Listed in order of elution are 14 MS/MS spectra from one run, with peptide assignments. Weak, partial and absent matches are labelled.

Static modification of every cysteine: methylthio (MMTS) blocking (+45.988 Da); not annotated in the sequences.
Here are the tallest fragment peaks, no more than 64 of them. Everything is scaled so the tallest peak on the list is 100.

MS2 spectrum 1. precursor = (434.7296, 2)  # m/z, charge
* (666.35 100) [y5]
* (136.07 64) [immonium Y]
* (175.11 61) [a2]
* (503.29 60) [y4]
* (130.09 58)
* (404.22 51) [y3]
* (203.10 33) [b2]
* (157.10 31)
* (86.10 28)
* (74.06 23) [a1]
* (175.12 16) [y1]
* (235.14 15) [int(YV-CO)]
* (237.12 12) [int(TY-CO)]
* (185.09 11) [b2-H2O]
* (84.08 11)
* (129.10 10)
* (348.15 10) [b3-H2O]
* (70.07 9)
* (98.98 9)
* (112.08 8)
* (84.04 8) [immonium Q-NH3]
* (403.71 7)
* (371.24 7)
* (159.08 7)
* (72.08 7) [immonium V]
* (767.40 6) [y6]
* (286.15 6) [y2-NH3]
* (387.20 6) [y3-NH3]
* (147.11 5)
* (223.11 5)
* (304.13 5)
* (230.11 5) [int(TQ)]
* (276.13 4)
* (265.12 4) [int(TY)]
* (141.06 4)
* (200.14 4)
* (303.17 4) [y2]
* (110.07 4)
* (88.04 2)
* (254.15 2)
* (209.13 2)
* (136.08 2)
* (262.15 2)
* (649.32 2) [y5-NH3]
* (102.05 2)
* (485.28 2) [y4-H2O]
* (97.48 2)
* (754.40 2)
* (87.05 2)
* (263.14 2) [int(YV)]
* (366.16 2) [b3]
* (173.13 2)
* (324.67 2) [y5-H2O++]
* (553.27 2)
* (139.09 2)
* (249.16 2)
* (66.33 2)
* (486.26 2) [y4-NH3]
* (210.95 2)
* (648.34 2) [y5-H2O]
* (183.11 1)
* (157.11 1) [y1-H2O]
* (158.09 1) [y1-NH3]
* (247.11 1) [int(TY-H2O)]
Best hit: TTYVTQR
Conf.: very strong
Other candidates: none close
Molecular formula: C37H61N11O13; Residues the ladder does not order: none

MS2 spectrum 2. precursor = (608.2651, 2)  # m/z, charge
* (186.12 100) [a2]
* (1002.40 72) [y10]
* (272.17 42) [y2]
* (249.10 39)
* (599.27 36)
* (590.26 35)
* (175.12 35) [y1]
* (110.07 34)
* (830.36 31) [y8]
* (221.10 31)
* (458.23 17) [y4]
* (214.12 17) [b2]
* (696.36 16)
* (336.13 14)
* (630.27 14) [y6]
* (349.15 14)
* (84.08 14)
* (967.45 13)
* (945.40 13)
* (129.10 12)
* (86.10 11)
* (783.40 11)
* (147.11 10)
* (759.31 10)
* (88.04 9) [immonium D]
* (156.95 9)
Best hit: NVGDAEGN(+0.98)GEPR
Conf.: very strong
Other candidates: none close
Molecular formula: C47H74N16O22; Residues the ladder does not order: N1-V2, G3-D4, A5-E6, G7-N8, G9-E10

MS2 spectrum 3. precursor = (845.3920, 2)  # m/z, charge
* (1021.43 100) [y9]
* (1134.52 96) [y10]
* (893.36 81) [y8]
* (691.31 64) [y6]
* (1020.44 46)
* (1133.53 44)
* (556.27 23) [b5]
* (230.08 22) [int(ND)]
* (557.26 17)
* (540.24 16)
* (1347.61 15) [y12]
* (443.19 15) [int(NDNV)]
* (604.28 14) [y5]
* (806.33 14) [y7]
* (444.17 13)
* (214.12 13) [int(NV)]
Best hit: INDNVIQSN(+0.98)SNSNNR
Conf.: very strong
Other candidates: none close
Molecular formula: C65H108N24O29; Residues the ladder does not order: I1-D3, N4-V5, N11-R15

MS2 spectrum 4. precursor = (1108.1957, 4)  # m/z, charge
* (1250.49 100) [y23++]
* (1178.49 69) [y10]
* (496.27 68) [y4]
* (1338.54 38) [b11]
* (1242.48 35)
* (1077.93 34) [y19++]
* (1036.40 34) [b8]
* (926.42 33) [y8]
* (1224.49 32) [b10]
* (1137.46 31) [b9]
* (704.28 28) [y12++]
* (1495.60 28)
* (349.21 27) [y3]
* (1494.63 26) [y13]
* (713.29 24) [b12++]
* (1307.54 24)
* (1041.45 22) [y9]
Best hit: FWDHSTDFTSNSYNNLGSNSSTNENDSNDHDSNNDFTTK selected as M+1
Conf.: weak
Other candidates: FWDHSTDFTSNSYN(+0.98)NLGSNSSTNENDSNDHDSNNDFTTK [very weak]; FWDHSTDFTSNSYNN(+0.98)LGSNSSTNENDSNDHDSNNDFTTK [very weak]
The extra dalton could be deamidation or an isotope peak.

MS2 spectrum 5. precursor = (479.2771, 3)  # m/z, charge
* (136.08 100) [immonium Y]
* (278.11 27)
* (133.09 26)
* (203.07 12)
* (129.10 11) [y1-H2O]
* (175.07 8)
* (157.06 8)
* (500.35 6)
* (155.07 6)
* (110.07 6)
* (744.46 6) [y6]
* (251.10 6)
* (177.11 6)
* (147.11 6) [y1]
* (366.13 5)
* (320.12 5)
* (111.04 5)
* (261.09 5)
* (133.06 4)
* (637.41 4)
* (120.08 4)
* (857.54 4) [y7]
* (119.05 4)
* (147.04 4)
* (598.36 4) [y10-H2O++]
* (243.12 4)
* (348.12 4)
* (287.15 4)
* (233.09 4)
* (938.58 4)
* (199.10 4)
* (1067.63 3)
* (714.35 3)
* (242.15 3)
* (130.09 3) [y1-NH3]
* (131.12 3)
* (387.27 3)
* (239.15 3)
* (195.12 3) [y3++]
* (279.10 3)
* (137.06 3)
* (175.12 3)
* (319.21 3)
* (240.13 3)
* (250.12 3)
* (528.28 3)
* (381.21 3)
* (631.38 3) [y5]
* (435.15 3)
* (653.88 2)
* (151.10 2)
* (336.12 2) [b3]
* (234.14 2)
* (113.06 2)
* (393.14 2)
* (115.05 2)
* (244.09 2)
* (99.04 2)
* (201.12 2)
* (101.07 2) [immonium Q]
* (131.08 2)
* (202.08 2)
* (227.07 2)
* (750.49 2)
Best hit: YGDLQILNKLEK selected as M+2
Conf.: moderate
Other candidates: none close

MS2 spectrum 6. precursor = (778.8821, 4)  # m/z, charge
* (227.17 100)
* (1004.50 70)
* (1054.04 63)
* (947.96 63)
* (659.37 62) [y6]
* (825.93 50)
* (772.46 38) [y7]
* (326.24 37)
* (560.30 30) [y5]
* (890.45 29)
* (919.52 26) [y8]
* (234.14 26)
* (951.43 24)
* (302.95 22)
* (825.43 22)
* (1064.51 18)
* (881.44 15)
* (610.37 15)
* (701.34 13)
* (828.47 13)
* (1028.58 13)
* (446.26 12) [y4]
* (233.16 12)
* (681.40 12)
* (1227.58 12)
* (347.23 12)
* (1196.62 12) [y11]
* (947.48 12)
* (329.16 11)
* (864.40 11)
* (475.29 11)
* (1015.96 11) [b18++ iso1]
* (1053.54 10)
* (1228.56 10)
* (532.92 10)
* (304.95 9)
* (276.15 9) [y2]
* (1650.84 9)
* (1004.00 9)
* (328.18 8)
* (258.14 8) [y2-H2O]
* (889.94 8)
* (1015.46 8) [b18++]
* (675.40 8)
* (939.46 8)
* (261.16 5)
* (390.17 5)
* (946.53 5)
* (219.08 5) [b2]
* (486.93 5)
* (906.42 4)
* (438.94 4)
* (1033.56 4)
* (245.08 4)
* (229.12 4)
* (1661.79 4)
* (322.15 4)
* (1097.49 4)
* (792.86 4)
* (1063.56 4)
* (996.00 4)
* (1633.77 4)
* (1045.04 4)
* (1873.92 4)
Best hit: MSPYELVQHKEESDEIGGYFIVNGIEK selected as M+1
Conf.: strong
Other candidates: none close
Molecular formula: C139H211N33O46S; Residues the ladder does not order: M1-S2, P3-I16, G24-I25, E26-K27

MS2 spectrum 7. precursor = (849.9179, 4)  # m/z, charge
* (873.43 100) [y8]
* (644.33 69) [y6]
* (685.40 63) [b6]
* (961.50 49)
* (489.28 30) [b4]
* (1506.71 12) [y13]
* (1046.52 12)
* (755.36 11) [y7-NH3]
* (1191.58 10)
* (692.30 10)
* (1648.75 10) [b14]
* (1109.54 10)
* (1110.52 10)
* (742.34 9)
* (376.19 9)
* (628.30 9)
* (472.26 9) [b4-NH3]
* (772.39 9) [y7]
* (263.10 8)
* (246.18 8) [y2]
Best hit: KFNVPVPSEQEDDYKLPMEYITQGPDEVK selected as M+1
Conf.: strong
Other candidates: none close
Molecular formula: C152H231N35O51S; Residues the ladder does not order: K1-V4, P5-V6, P7-Y14, K15-L16, P17-I21, G24-E27, V28-K29

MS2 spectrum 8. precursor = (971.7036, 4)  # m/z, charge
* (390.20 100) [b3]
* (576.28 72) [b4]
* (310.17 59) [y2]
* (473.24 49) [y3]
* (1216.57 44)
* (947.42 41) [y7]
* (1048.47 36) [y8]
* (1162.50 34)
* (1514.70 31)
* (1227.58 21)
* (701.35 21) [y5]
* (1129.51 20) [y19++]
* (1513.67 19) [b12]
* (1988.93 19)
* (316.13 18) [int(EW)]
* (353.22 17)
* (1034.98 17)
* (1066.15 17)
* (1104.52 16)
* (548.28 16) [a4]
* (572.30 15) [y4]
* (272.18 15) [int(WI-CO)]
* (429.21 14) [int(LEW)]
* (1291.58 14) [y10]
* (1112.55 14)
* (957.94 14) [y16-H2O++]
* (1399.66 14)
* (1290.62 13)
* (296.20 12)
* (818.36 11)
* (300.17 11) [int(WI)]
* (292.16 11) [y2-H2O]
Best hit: FLEWISSYKEDDLSTHQGLDLDKN(+0.98)TMDEVYYK
Conf.: weak
Other candidates: FLEWISSYKEDDLSTHQ(+0.98)GLDLDKNTMDEVYYK [very weak]; FLEWISSYKEDDLSTHQGLDLDKNTMDEVYYK selected as M+1 [very weak]
The extra dalton could be deamidation or an isotope peak.

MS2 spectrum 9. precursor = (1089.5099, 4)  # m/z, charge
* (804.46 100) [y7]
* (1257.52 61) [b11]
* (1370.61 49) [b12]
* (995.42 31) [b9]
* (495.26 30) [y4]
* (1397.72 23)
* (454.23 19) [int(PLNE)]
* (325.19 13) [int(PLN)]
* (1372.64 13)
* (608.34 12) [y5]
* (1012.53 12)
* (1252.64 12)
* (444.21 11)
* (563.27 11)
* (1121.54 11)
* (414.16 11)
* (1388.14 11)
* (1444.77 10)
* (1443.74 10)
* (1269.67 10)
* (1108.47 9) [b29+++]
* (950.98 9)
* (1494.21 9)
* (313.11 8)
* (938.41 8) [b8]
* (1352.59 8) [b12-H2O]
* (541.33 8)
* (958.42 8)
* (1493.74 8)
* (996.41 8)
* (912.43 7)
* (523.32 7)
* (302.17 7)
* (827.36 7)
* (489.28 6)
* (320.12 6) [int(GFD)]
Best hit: VYSKDDTEGFDIPLNEENFNPM(+15.99)SHN(+0.98)GQLNNIPVIYANK selected as M+1
Conf.: very weak
Other candidates: VYSKDDTEGFDIPLNEENFNPM(+15.99)SHNGQLNN(+0.98)IPVIYANK selected as M+1 [very weak]; VYSKDDTEGFDIPLNEENFNPM(+15.99)SHNGQLN(+0.98)NIPVIYANK selected as M+1 [very weak]

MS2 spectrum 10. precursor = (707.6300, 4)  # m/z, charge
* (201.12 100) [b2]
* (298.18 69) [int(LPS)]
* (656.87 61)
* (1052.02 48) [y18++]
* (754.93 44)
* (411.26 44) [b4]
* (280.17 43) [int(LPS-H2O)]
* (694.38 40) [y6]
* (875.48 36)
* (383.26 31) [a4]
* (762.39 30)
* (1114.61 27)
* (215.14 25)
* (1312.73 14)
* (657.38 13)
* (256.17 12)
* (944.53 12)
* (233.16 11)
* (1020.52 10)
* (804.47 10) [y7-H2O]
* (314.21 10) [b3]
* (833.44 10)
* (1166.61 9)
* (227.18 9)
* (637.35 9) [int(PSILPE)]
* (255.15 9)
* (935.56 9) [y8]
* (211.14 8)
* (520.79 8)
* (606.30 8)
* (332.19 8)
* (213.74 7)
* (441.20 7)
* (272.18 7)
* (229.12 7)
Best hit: SILPSILPEVDSM(+15.99)QLHDLKPSYSLK selected as M+1
Conf.: strong
Other candidates: none close
Molecular formula: C127H208N30O40S; Residues the ladder does not order: S1-I2, S5-L7, P8-D17, L18-K19, P20-K25

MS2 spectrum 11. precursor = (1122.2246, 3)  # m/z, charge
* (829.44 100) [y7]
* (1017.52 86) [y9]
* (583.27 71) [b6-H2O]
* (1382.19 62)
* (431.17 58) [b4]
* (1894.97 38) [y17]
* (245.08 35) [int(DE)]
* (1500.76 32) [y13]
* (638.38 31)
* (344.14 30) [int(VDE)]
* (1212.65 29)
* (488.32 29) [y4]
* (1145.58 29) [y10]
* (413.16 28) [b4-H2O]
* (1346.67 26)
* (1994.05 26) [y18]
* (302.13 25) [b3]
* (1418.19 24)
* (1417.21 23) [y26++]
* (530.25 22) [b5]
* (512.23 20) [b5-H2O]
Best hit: SVDEVAAFSNSYVVSGHLNQLQSTPEDLLSR selected as M+2
Conf.: strong
Other candidates: SVDEVAAFSN(+0.98)SYVVSGHLNQLQSTPEDLLSR selected as M+1 [very weak]
The extra dalton could be deamidation or an isotope peak.
Molecular formula: C145H228N40O52; Residues the ladder does not order: S1-D3, A6-V13, S15-L18, N19-L21, S23-T24, P25-D27, L28-R31

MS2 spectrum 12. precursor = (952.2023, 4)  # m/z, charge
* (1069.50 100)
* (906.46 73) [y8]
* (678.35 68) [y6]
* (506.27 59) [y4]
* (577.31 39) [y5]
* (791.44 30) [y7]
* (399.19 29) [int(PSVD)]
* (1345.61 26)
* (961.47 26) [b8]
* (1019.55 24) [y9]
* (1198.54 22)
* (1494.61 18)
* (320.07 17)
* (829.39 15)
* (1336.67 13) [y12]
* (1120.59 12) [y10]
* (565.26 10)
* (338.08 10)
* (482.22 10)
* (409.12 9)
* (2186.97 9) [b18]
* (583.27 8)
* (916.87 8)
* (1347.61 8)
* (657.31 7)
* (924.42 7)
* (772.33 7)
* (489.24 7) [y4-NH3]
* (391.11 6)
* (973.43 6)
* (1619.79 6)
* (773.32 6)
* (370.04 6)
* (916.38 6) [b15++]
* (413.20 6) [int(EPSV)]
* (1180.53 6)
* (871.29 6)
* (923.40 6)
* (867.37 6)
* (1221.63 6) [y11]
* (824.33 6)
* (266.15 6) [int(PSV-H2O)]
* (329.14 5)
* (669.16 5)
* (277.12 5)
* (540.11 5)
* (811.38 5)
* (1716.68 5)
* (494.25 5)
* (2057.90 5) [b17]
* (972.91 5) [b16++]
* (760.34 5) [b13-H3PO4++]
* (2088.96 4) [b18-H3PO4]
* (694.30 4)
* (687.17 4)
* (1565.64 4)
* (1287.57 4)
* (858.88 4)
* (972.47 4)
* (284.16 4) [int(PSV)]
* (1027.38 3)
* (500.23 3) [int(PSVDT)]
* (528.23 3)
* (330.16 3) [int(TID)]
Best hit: VNEDSFLRPNDS(+79.97)YVDLLEPSVDTTIDITAPYAR
Conf.: strong
Other candidates: VNEDSFLRPNDSY(+79.97)VDLLEPSVDTTIDITAPYAR [very weak]
The peaks do not settle the modification site.
Molecular formula: C164H254N41O61P; Residues the ladder does not order: V1-R8, P9-D15, P19-V21, P30-R33

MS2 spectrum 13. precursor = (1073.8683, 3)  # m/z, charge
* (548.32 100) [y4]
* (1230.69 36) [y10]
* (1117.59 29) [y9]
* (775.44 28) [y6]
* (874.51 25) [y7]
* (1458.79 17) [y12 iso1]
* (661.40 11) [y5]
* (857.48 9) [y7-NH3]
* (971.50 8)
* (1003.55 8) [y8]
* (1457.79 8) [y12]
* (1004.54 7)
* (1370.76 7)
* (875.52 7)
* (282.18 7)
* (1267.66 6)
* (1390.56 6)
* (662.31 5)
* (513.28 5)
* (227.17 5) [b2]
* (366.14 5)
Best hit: LINDGGSDDSESSLATAQNILNEVNLPLYR selected as M+1
Conf.: strong
Other candidates: none close
Molecular formula: C136H220N38O52; Residues the ladder does not order: N3-Q18, N19-I20, P27-R30

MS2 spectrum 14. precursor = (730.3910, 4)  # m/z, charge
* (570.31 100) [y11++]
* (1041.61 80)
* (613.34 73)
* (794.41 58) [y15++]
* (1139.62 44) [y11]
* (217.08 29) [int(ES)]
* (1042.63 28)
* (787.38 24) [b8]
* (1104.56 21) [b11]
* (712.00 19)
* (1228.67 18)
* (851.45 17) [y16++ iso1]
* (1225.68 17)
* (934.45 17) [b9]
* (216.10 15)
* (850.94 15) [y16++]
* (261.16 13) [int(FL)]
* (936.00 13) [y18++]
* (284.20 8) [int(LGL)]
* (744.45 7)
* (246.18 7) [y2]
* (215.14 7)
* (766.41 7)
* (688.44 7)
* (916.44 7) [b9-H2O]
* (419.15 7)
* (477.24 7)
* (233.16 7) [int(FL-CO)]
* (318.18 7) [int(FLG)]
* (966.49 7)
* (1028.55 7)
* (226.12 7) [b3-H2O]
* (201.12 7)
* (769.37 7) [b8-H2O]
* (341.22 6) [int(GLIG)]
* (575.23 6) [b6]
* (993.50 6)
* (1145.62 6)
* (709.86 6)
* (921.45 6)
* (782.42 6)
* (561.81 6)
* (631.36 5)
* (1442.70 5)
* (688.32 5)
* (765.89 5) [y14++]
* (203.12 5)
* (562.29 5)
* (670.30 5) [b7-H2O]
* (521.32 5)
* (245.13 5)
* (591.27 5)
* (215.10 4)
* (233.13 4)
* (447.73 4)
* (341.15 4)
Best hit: ATAESDLVFLGLIGIYDPPRNETAGAVK selected as M+1
Conf.: strong
Other candidates: none close
Molecular formula: C131H209N33O42; Residues the ladder does not order: A1-D6, L7-V8, I15-D17, P18-A26, V27-K28

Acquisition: Organism(s): Saccharomyces cerevisiae. Recorded for this sample: material: whole cell lysate, affinity pulldown eluate; medium: YPD; time: mid-exponential phase. Protease used: trypsin. The peptides were measured on Q Exactive.